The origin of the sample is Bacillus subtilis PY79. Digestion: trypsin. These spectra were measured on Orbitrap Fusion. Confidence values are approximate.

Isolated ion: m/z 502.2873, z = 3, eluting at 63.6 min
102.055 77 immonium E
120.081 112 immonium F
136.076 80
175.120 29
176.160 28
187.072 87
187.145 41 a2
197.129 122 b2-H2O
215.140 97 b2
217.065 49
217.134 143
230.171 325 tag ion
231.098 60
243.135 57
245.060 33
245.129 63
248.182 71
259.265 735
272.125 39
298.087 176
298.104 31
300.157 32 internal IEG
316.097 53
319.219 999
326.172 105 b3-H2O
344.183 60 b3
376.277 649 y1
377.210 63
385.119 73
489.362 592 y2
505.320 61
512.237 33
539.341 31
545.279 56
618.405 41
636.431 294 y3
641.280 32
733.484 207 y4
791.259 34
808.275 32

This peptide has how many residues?
The peptide is 11 residues long.

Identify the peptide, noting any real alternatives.
LTEIEGEPFLK(tmt)
Reliability: 0.99
Other candidates: none in contention

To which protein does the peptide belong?
Spore coat protein S (cotS, P46914), residues 222 to 232.